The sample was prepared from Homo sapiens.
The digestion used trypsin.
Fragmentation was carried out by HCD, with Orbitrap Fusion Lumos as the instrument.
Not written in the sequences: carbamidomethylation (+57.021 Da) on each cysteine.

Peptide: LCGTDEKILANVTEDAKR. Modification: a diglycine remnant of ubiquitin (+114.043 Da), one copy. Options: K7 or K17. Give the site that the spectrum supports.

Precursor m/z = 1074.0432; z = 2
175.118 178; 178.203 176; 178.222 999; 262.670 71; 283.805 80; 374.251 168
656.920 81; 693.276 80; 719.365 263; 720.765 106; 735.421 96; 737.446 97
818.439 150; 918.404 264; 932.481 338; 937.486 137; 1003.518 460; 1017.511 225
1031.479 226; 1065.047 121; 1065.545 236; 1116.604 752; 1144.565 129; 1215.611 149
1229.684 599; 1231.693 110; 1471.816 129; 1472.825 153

The peptide is LCGTDEK(gg)ILANVTEDAKR, with the modification on K7. A modification at K7 accounts for y_9 at 1003.518, y_10 at 1116.604 and y_11 at 1229.684, whereas one at K17 does not.

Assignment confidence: confident
Peak annotations:
m/z 175.118: y_1
m/z 374.251: y_3
m/z 719.365: y_6
m/z 818.439: y_7
m/z 918.404: b_7
m/z 932.481: y_8
m/z 937.486: y_16++
m/z 1003.518: y_9
m/z 1017.511: y_17++
m/z 1031.479: b_8
m/z 1065.047: precursor-H2O++
m/z 1065.545: precursor-NH3++
m/z 1116.604: y_10
m/z 1144.565: b_9
m/z 1215.611: b_10
m/z 1229.684: y_11
m/z 1471.816: y_12
m/z 1472.825: y_12 M+1